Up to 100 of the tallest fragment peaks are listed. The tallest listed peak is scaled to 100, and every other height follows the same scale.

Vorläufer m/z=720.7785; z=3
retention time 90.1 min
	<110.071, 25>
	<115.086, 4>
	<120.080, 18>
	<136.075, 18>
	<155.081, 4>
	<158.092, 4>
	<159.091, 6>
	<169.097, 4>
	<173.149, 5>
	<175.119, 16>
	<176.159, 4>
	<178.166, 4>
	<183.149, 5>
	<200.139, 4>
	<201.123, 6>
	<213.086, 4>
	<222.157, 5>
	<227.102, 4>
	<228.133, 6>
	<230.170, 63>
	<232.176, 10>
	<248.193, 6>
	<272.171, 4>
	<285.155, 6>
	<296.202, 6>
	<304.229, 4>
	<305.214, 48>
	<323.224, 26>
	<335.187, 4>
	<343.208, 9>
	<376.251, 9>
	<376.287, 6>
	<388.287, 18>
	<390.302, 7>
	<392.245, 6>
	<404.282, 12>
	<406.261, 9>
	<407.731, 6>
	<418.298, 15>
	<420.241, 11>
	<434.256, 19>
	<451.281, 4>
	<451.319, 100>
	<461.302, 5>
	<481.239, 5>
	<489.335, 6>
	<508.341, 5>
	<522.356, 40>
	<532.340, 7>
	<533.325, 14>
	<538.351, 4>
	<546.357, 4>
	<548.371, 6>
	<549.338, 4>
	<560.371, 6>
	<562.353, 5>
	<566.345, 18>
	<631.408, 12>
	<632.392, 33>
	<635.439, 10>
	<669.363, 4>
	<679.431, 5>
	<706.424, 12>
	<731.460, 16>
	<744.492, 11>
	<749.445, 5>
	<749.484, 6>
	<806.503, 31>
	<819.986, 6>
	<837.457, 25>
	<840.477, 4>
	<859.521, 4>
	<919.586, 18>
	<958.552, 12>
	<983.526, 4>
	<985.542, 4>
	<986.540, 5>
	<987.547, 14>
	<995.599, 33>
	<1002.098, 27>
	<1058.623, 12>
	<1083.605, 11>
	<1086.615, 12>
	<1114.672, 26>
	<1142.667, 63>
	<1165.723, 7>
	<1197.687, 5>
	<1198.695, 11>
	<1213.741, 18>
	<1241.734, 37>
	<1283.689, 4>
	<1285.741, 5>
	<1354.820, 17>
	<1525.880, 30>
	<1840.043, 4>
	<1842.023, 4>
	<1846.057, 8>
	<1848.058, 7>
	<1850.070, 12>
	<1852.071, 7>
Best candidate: (tmtpro)-EK(tmtpro)EFVLGNLAK(tmtpro) (99%)
Modified residues: a TMTpro tag on the N-terminus, a TMTpro tag on K2 and a TMTpro tag on K11
Monoisotopic mass: 2159.3136 Da
Precursor error: +0.0 ppm
Intensity explained: 43%
Backbone bonds with an ion: 9 of 10
Protein's organism: Mus musculus
Residues the ladder does not order: K2-E3
Ion assignments: 120.080 is imm F; 285.155 is internal LGN; 305.214 is cleaved tag; 406.261 is a1; 434.256 is b1; 451.319 is y1; 522.356 is y2; 635.439 is y3; 706.424 is b7 2+; 749.484 is y4; 806.503 is y5; 819.986 is b9 2+; 919.586 is y6; 995.599 is b3; 1114.672 is a4; 1142.667 is b4; 1165.723 is y8; 1213.741 is a5; 1241.734 is b5; 1354.820 is b6; 1525.880 is b8

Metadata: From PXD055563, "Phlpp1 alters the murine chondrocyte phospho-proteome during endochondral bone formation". The biological source of the sample is Mus musculus. Digest: trypsin. Data were collected on Orbitrap Fusion Lumos.